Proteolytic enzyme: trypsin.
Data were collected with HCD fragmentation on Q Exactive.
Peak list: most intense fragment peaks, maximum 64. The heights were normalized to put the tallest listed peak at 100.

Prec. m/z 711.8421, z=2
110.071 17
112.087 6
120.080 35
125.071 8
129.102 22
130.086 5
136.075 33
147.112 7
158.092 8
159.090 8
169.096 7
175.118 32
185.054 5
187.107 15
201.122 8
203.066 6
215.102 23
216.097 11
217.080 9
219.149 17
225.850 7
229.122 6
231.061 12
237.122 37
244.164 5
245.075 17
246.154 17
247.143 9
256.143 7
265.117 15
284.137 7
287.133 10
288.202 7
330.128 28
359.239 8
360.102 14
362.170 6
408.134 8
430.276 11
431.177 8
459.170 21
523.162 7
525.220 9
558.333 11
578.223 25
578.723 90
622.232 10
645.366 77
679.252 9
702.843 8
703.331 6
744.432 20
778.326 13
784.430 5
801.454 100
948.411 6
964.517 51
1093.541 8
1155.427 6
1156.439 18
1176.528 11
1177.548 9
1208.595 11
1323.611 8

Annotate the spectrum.
y8 = 801.454, y6 = 645.366, y9 = 964.517, immonium Y = 136.075, y1 = 175.118, b3 = 330.128, b2 = 215.102, b4 = 459.170, y7 = 744.432, internal DE = 245.075, y2 = 246.154, a2 = 187.107, internal DDE = 360.102, b7 = 778.326, internal DD = 231.061, internal SQ = 216.097, y11 = 1208.595, y5 = 558.333, y4 = 430.276, internal SQA = 287.133, b5 = 622.232, b6 = 679.252, internal DE-CO = 217.080, a4 = 431.177, precursor-H2O^2 = 702.843, y1-NH3 = 158.092, y3 = 359.239, y12 = 1323.611, internal DDEY = 523.162, precursor-NH3^2 = 703.331, internal DD-CO = 203.066, immonium R-NH3 = 112.087, y8-NH3 = 784.430

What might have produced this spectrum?
VDDEYGVSQALAR, firm, 99%

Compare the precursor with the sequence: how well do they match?
The calculated value is m/z 711.8466, and the resulting error is -6.3 ppm.

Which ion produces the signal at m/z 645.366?
That peak, m/z 645.366, is y6: the last 6 residues (SQALAR), charge 1+.

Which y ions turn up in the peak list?
y1, y2, y3, y4, y5, y6, y7, y8, y9, y11 and y12.

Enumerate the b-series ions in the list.
b2, b3, b4, b5, b6 and b7.